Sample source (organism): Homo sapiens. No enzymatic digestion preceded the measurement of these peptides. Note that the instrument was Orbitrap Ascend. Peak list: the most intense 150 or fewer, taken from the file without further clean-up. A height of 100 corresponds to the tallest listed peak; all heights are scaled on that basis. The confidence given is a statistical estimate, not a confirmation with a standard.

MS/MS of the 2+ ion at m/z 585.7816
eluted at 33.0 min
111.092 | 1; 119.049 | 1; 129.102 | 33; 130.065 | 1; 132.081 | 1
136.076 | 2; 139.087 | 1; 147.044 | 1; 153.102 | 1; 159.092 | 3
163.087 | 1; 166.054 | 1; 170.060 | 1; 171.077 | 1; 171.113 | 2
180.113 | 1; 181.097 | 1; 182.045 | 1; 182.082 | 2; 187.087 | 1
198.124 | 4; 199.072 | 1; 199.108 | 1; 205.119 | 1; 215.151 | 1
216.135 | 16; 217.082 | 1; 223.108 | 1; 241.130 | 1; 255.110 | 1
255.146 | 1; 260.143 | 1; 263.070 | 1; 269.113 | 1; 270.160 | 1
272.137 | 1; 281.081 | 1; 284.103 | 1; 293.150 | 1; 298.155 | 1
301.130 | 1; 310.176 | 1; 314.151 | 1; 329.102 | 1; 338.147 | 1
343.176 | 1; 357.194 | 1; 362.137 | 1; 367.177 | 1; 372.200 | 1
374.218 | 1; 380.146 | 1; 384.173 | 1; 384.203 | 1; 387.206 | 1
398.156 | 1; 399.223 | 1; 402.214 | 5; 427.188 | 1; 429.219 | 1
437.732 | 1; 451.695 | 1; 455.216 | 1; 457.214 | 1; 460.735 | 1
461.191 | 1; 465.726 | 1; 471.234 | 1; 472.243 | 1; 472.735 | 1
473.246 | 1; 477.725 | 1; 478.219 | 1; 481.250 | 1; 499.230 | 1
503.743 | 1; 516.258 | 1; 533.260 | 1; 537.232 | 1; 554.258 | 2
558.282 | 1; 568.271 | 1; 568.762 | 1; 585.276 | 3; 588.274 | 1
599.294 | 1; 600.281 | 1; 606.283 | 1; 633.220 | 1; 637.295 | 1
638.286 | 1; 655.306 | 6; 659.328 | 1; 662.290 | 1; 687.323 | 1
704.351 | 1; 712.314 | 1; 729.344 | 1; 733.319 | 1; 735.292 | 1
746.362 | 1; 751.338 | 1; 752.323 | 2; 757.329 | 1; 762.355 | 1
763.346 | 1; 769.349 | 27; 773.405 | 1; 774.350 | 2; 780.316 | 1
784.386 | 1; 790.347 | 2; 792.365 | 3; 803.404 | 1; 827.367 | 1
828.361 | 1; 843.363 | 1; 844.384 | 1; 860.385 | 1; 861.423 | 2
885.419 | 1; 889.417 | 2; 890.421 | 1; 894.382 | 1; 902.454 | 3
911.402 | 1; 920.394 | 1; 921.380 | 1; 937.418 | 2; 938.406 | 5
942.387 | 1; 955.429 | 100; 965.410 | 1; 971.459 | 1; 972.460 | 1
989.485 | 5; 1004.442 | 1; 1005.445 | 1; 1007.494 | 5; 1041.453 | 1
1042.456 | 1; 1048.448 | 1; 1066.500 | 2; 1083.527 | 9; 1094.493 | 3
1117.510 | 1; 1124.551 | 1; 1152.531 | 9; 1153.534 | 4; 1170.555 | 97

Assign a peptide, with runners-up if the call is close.
- SKWNTRESY	0.99

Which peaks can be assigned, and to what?
imm Y 136.076; imm W 159.092; y1 182.082; b2-H2O 198.124; int(ES-H2O) 199.072; b2-NH3 199.108; b2 216.135; int(ES) 217.082; y2 269.113; int(WN) 301.130; int(NTR) 372.200; a3 374.218; y3-H2O 380.146; b3-H2O 384.203; b6++ 387.206; y3 398.156; b3 402.214; y7++ 478.219; b4-NH3 499.230; b4 516.258; y8-H2O++ 533.260; y4-NH3 537.232; y4 554.258; int(WNTR) 558.282; b5-H2O 599.294; b5-NH3 600.281; y5-H2O 637.295; y5-NH3 638.286; y5 655.306; y6-H2O 751.338; y6-NH3 752.323; y6 769.349; b6 773.405; b7-NH3 885.419; b7 902.454; y7-H2O 937.418; y7-NH3 938.406; y7 955.429; b8 989.485; y8-NH3 1066.500; y8 1083.527; precursor 1170.555
Apparently also in the isolation window: DRFENQVDM(ox)/2 at m/z 585.25, with y1 166.054; b2 272.137; y2 281.081; b5 662.290; b6 790.347; b7 889.417; b8 1004.442